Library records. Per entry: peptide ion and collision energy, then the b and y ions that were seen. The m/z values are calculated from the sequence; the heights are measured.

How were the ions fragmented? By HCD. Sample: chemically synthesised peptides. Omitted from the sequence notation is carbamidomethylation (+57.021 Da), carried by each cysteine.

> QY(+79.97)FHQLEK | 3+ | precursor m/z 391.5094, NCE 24
147.113 [999] <y1>; 259.153 [70] <y4^2>; 276.155 [320] <y2>; 327.682 [340] <y5^2>; 328.615 [440] <b4^2>
389.239 [500] <y3>; 401.216 [669] <y6^2>; 513.708 [90] <b7^2>; 517.298 [579] <y4>; 522.731 [619] <y7^2>
654.357 [90] <y5>; 656.223 [100] <b4>

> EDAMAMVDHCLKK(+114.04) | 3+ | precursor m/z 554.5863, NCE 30
245.077 [110] <b2>; 261.156 [200] <y1>; 316.114 [70] <b3>; 389.251 [80] <y2>; 400.216 [100] <y5^2>
457.729 [120] <y6^2>; 502.335 [50] <y3>; 507.263 [220] <y7^2>; 572.784 [440] <y8^2>; 608.302 [999] <y9^2>
662.365 [100] <y4>; 673.823 [310] <y10^2>; 709.341 [210] <y11^2>; 766.855 [70] <y12^2>; 799.424 [100] <y5>
914.451 [140] <y6>; 1013.520 [60] <y7>; 1144.560 [20] <y8>

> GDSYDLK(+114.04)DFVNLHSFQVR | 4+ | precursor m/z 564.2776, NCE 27
173.056 [230] <b2>; 175.119 [60] <y1>; 260.088 [90] <b3>; 387.206 [130] <y6^2>; 416.228 [40] <y10^3>
443.748 [60] <y7^2>; 500.770 [320] <y8^2>; 535.283 [300] <y12^3>; 549.314 [60] <y4>; 550.304 [490] <y9^2>
572.978 [120] <y13^3>; 611.320 [220] <y14^3>; 623.838 [300] <y10^2>; 636.346 [240] <y5>; 665.674 [260] <y15^3>
681.352 [999] <y11^2>; 694.685 [360] <y16^3>; 802.421 [210] <y12^2>; 858.963 [70] <y13^2>; 886.489 [80] <y7>
916.476 [190] <y14^2>; 1000.532 [60] <y8>; 1008.427 [40] <b8>

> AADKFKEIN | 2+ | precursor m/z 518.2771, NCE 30
133.061 [999] <y1>; 143.081 [619] <b2>; 246.145 [220] <y2>; 386.203 [290] <b4>; 447.240 [460] <y7^2>
452.250 [290] <b8^2>; 482.759 [400] <y8^2>; 503.282 [260] <y4>; 650.351 [599] <y5>; 778.446 [340] <y6>
790.409 [320] <b7>

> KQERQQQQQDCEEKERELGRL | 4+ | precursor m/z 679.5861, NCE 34
257.161 [44] <b2>; 335.685 [67] <b5^2>; 345.224 [67] <y3>; 372.230 [111] <y6^2>; 386.203 [22] <b3>
399.714 [133] <b6^2>; 458.309 [67] <y4>; 463.744 [200] <b7^2>; 473.573 [44] <y11^3>; 500.799 [200] <y8^2>
527.773 [155] <b8^2>; 565.320 [178] <y9^2>; 587.351 [67] <y5>; 591.802 [67] <b9^2>; 629.841 [89] <y10^2>
649.316 [89] <b10^2>; 658.297 [22] <b15^3>; 709.856 [555] <y11^2>; 753.345 [22] <b17^3>; 767.370 [444] <y12^2>
777.380 [200] <y18^3>; 820.395 [555] <y19^3>; 831.399 [377] <y13^2>; 863.081 [999] <y20^3>; 895.429 [178] <y14^2>
926.480 [67] <b7>; 959.458 [44] <y15^2>; 1054.539 [22] <b8>

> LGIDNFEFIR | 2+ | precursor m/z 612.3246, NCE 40
171.113 [200] <b2>; 175.119 [390] <y1>; 288.203 [110] <y2>; 399.224 [80] <b4>; 435.271 [350] <y3>
564.314 [380] <y4>; 711.382 [320] <y5>; 825.425 [689] <y6>; 940.452 [999] <y7>; 1053.536 [120] <y8>
1110.558 [500] <y9>

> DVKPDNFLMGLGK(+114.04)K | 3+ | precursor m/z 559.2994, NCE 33
147.113 [50] <y1>; 215.103 [40] <b2>; 280.182 [30] <y4^2>; 308.692 [20] <y5^2>; 335.164 [40] <b6^2>
343.198 [20] <b3>; 374.213 [50] <y6^2>; 389.251 [130] <y2>; 408.698 [30] <b7^2>; 430.755 [10] <y7^2>
446.272 [440] <y3>; 465.240 [20] <b8^2>; 555.277 [30] <b5>; 559.356 [370] <y4>; 616.378 [999] <y5>
667.350 [20] <y11^2>; 669.320 [509] <b6>; 731.398 [40] <y12^2>; 747.418 [929] <y6>; 816.389 [649] <b7>
860.502 [100] <y7>; 929.473 [150] <b8>; 1007.571 [10] <y8>; 1117.535 [40] <b10>

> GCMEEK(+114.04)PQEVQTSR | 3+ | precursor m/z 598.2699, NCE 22
175.119 [40] <y1>; 218.059 [729] <b2>; 262.151 [40] <y2>; 295.666 [50] <y5^2>; 349.100 [120] <b3>
360.188 [30] <y6^2>; 363.199 [190] <y3>; 425.165 [40] <b6^2>; 472.743 [839] <y8^2>; 478.142 [90] <b4>
491.257 [549] <y4>; 537.721 [60] <b8^2>; 590.326 [320] <y5>; 593.812 [310] <y9^2>; 602.242 [180] <b9^2>
607.185 [160] <b5>; 651.776 [60] <b10^2>; 658.334 [240] <y10^2>; 719.368 [310] <y6>; 722.855 [380] <y11^2>
788.375 [999] <y12^2>; 847.427 [70] <y7>; 849.323 [370] <b6>; 944.480 [519] <y8>; 1203.477 [40] <b9>

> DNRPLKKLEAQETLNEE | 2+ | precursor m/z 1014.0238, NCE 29
277.103 [47] <y2>; 386.178 [453] <b3>; 391.146 [187] <y3>; 504.230 [78] <y4>; 596.315 [203] <b5>
605.278 [94] <y5>; 647.367 [109] <b11^2>; 711.889 [312] <b12^2>; 724.410 [328] <b6>; 762.412 [593] <b13^2>
818.954 [999] <b14^2>; 852.505 [203] <b7>; 875.976 [937] <b15^2>; 899.489 [78] <y15^2>; 940.497 [952] <b16^2>
956.510 [890] <y16^2>; 965.589 [187] <b8>; 1094.632 [234] <b9>; 1165.669 [172] <b10>; 1293.727 [140] <b11>

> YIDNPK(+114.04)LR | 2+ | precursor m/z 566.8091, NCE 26
175.119 [80] <y1>; 277.155 [210] <b2>; 288.203 [40] <y2>; 314.200 [60] <y4^2>; 392.182 [120] <b3>
428.735 [30] <y6^2>; 506.225 [50] <b4>; 530.341 [30] <y3>; 627.394 [410] <y4>; 741.437 [210] <y5>
856.464 [999] <y6>; 969.548 [80] <y7>

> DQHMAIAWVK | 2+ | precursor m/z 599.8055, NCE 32
147.113 [666] <y1>; 244.093 [148] <b2>; 246.181 [419] <y2>; 381.152 [604] <b3>; 432.261 [173] <y3>
477.219 [37] <b8^2>; 478.263 [999] <y8^2>; 503.298 [234] <y4>; 512.192 [197] <b4>; 542.292 [86] <y9^2>
583.229 [234] <b5>; 616.382 [123] <y5>; 687.419 [407] <y6>; 696.313 [197] <b6>; 767.350 [370] <b7>
818.459 [444] <y7>; 953.430 [160] <b8>; 955.518 [210] <y8>; 1052.498 [62] <b9>